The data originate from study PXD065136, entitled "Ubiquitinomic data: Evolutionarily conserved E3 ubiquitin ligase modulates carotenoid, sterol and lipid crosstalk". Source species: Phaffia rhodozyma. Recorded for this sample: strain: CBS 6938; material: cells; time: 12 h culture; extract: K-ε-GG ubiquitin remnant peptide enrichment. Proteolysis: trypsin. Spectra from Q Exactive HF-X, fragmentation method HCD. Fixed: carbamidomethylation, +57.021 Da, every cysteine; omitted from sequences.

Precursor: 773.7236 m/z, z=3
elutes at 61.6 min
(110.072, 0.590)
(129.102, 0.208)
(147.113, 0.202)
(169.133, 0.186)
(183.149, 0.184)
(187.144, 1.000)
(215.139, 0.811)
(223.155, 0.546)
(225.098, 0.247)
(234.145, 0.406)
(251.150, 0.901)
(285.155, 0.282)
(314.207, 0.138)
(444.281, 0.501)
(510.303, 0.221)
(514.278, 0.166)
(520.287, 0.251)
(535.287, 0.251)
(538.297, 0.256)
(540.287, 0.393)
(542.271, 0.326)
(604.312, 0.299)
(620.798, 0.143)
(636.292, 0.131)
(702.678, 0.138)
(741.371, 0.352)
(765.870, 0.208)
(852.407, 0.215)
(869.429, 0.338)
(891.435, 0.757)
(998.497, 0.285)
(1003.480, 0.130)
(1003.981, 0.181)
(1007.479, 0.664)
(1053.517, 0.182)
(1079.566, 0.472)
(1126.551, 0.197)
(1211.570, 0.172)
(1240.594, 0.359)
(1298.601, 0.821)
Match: TLVSHPTFDQNPIQHCPLSK
Match probability: 0.99
Other candidates: none found
Mods: only the fixed ones | Elemental formula: C102H159N29O31S | Calculated mass: 2318.1478 Da | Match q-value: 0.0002 | Organism: Phaffia rhodozyma | Precursor neutral mass: 2318.149 Da | Residues whose order the peaks leave open: T1-L2, S4-H5, P6-D9, P12-I13, P17-L18
Peak identities: 110.072 -> immonium H, 129.102 -> y1-H2O, 147.113 -> y1, 187.144 -> a2, 215.139 -> b2, 225.098 -> SH internal, 234.145 -> y2, 314.207 -> b3, 444.281 -> y4, 510.303 -> a5, 520.287 -> b5-H2O, 538.297 -> b5, 540.287 -> y9^2, 604.312 -> y5, 620.798 -> b11^2, 636.292 -> PIQHC internal, 741.371 -> y6, 852.407 -> y7-NH3, 869.429 -> y7, 891.435 -> y15^2, 998.497 -> b9, 1003.480 -> y17^2, 1003.981 -> y17^2 13C, 1079.566 -> y9, 1126.551 -> b10, 1240.594 -> b11